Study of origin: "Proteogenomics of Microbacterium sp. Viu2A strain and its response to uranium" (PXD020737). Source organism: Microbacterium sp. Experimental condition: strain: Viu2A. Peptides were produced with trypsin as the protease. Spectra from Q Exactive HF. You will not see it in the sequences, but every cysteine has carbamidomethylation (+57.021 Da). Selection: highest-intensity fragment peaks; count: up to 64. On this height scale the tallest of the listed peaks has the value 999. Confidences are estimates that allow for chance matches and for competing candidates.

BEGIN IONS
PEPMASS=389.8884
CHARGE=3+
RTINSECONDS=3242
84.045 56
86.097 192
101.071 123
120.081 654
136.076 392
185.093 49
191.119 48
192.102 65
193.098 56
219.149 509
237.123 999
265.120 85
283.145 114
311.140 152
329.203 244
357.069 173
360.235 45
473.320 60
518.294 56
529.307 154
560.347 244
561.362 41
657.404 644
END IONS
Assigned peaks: immonium L/I at 86.10, immonium F at 120.08, immonium Y at 136.08, int(PS) at 185.09, a2 at 237.12, b2 at 265.12, int(YF-CO) at 283.15, int(YF) at 311.14, y6^2 at 329.20, y3 at 360.24, y4 at 473.32, y5 at 560.35, y6 at 657.40
Hits:
1. TYFVPSLGRK 0.99
Modified residues: none
Elemental formula: C55H86N14O14
Calculated mass: 1166.6448 Da
Error: -1.2 ppm
Intensity explained: 75%
Bond coverage: 5 of 9
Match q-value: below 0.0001
Protein match: 50S ribosomal protein L28 (rpmB, A0ACD4B566)
Position in protein: 37-46
Stretches of unproven order: T1-Y2, F3-V4, G8-K10